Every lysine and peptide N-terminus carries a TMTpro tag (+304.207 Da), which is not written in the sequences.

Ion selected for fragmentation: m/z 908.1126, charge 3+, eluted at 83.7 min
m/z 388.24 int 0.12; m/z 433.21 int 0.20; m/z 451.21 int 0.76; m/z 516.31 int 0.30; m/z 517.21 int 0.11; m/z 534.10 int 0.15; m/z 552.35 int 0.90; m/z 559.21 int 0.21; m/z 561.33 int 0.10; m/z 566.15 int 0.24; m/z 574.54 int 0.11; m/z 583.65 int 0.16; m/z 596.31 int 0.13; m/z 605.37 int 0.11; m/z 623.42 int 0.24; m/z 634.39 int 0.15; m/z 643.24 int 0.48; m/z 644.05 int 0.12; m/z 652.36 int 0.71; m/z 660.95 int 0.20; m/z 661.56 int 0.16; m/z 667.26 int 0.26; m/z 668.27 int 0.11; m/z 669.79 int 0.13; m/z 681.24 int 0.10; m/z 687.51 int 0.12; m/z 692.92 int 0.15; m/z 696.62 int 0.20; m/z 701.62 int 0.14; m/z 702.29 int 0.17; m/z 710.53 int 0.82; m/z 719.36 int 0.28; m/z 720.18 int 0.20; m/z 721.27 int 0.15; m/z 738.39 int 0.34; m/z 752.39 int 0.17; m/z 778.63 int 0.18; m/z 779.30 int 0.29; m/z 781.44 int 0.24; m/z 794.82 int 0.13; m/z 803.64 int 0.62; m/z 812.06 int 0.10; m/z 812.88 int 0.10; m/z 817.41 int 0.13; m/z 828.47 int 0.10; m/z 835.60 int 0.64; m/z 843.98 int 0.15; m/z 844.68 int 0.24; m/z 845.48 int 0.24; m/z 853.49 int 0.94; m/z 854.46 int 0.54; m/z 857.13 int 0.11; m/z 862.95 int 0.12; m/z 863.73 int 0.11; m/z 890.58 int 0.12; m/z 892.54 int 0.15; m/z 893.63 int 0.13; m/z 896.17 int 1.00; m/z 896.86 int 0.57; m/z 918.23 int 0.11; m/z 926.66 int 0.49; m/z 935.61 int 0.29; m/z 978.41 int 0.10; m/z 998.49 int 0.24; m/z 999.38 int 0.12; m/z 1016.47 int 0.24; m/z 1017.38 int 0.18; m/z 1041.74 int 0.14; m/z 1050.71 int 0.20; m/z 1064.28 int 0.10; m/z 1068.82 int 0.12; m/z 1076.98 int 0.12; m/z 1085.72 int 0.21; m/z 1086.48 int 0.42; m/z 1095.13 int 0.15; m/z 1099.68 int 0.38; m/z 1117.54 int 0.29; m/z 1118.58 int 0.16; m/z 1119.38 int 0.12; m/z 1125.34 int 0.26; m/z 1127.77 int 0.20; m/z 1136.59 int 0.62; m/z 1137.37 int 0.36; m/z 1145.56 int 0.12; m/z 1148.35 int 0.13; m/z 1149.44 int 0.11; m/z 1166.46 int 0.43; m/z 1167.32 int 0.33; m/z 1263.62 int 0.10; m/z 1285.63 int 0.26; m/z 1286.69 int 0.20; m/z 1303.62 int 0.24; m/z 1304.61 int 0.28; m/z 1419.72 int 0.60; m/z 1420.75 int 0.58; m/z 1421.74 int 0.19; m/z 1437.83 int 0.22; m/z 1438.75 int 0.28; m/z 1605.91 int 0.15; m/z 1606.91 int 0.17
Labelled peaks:
* 451.21 = y1 +K
* 552.35 = y2 +T
* 623.42 = y3 +A
* 738.39 = y4 +D
* 853.49 = y5 +D
* 1016.47 = y6 +Y
* 1117.54 = y7 +T
* 1303.62 = y8 +W
* 828.47 = y12^2
* 857.13 = y13^2 +G
* 1064.28 = y17^2
* 1145.56 = y18^2 +Y
* 433.21 = b1 +Q
* 596.31 = b2 +Y
* 667.26 = b3 +A
* 781.44 = b4 +N
* 896.17 = b5 +D
* 1166.46 = b8 +NGV
* 1263.62 = b9 +D(-18.01)
* 660.95 = b10^2 +G
* 1419.72 = b11 +V
* 710.53 = b11^2
* 1605.91 = b12 +W
* 803.64 = b12^2
* 935.61 = b14^2 +TY
* 1050.71 = b16^2 +DD
* 1086.48 = b17^2 +A
* 1136.59 = b18^2 +T
* 605.37 = y3-18
* 998.49 = y6-18
* 1285.63 = y8-18
* 926.66 = b14-18^2
* 668.27 = b3 13C
* 854.46 = y5 13C
* 999.38 = y6-18 13C
* 1017.38 = y6 13C
* 1118.58 = y7 13C
* 1167.32 = b8 13C
* 1286.69 = y8-18 13C
* 1420.75 = b11 13C
* 1606.91 = b12 13C
Top candidate: QYANDNGVD(-18.01)GVWTYDDATK
Certainty: 80%
Alternative assignments: other [20%]

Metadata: The sample was sourced from Mus musculus. The sample: strain: E14 embryonic stem cells, DPY30-mAID; material: cells; extract: immunoprecipitate; mixed conditions: vehicle (DMSO) 0 h and auxin 8 h; anti-RNA polymerase II and IgG control pull-downs. The proteins had been digested by trypsin. Instrument used: Orbitrap Fusion Lumos. Fragmentation used: CID. Low-resolution MS/MS; allow 0.5 m/z on fragment masses.